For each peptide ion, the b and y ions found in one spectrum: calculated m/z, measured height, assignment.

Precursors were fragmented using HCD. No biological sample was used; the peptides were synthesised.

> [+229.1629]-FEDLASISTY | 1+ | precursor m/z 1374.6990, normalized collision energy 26
377.239 ... 6 b1
506.281 ... 13 b2
621.308 ... 63 b3
734.392 ... 40 b4
805.429 ... 80 b5
892.461 ... 89 b6
1005.545 ... 100 b7
1092.578 ... 70 b8
1193.625 ... 46 b9

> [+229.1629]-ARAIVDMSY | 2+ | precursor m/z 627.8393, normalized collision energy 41
182.081 ... 24 y1
269.113 ... 14 y2
301.207 ... 3 b1
321.218 ... 6 b4²⁺
370.753 ... 5 b5²⁺
428.266 ... 100 b6²⁺
457.308 ... 4 b2
493.786 ... 3 b7²⁺
537.302 ... 2 b8²⁺
641.430 ... 6 b4
740.498 ... 6 b5
855.525 ... 33 b6
986.565 ... 2 b7

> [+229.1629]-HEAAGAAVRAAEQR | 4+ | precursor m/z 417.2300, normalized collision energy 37
175.119 ... 25 y1
184.118 ... 17 b1²⁺
248.639 ... 64 b2²⁺
284.158 ... 45 b3²⁺
303.178 ... 17 y2
319.677 ... 4 b4²⁺
348.187 ... 7 b5²⁺
365.701 ... 2 y6²⁺
367.229 ... 98 b1
383.706 ... 3 b6²⁺
415.236 ... 8 y7²⁺
419.224 ... 1 b7²⁺
432.220 ... 4 y3
450.754 ... 25 y8²⁺
486.273 ... 18 y9²⁺
496.272 ... 38 b2
503.257 ... 8 y4
514.783 ... 100 y10²⁺
550.302 ... 84 y11²⁺
567.309 ... 13 b3
574.294 ... 15 y5
585.821 ... 25 y12²⁺
638.346 ... 2 b4
650.342 ... 4 y13²⁺
695.367 ... 2 b5

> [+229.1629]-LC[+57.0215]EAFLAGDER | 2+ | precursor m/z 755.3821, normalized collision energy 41
175.119 ... 45 y1
274.127 ... 2 y5²⁺
304.162 ... 100 y2
343.254 ... 21 b1
419.188 ... 2 y3
476.210 ... 3 y4
503.285 ... 12 b2
547.247 ... 4 y5
632.328 ... 29 b3
660.331 ... 3 y6
703.365 ... 34 b4
807.400 ... 3 y7
850.433 ... 23 b5
878.437 ... 8 y8
963.517 ... 5 b6
1007.479 ... 2 y9
1034.554 ... 2 b7
1167.510 ... 4 y10
1206.603 ... 3 b9

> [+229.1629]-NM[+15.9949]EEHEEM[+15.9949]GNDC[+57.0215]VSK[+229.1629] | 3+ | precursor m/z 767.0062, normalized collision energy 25
376.276 ... 25 y1
463.308 ... 100 y2
508.221 ... 50 b6²⁺
562.376 ... 50 y3
572.743 ... 75 b7²⁺
646.260 ... 75 b8²⁺
674.771 ... 25 b9²⁺
722.407 ... 75 y4
731.792 ... 50 b10²⁺
789.306 ... 100 b11²⁺
837.434 ... 50 y5
869.321 ... 50 b12²⁺
918.855 ... 50 b13²⁺
1008.498 ... 50 y7

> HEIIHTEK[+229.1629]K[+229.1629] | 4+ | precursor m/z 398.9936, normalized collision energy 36
267.109 ... 51 b2
315.672 ... 7 b5²⁺
367.270 ... 21 y2²⁺
367.566 ... 11 y5³⁺
376.276 ... 61 y1
380.193 ... 55 b3
431.792 ... 39 y3²⁺
482.316 ... 100 y4²⁺
493.277 ... 28 b4
550.845 ... 27 y5²⁺
607.387 ... 7 y6²⁺